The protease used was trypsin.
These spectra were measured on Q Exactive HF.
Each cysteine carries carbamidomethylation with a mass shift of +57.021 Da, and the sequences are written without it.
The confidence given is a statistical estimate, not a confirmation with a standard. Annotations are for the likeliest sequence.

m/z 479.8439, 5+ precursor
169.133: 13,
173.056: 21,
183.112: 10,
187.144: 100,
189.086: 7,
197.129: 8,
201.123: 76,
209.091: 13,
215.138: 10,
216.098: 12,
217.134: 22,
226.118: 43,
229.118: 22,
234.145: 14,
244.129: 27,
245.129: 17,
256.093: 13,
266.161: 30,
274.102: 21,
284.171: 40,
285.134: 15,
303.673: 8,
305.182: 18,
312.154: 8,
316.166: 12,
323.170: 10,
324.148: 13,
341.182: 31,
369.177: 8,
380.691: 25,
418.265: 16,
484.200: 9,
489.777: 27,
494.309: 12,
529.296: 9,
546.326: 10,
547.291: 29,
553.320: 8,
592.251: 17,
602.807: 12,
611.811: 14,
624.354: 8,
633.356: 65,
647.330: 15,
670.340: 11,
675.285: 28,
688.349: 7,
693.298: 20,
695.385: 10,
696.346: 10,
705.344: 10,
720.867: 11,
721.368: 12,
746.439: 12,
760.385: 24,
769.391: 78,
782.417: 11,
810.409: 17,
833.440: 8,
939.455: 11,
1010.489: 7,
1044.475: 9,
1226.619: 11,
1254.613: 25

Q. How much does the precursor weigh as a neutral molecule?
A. By the relation M = (m/z − 1.00728) × 5, M is 2394.183 Da.

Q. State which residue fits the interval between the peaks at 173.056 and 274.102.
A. The separation is 101.046, consistent with threonine (T) at residue mass 101.048.

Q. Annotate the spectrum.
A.
769.391  y13(2+)
284.171  y2
341.182  int DKP
266.161  y2-H2O
547.291  y9(2+)
489.777  y8(2+)
760.385  y13-H2O(2+)
173.056  b2
274.102  b3
647.330  y11(2+)
611.811  y10(2+)
256.093  b3-H2O
602.807  y10-H2O(2+)
316.166  int PFA
494.309  y4
721.368  y12(2+) 13C
720.867  y12(2+)
670.340  y17(3+)
484.200  b5-H2O
369.177  b4-H2O
833.440  y14(2+)

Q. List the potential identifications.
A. GDTIDLDKPFAEDAERQPIHK - 99%

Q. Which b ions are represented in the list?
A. b2 and b3.

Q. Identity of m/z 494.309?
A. The ion y4 accounts for m/z 494.309: the last 4 residues (PIHK), charge 1+.

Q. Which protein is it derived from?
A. ATP synthase subunit beta (atpD, P95789), residues 97 to 117.

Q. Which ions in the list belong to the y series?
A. y2, y4, y8, y9, y10, y11, y12, y13, y14 and y17.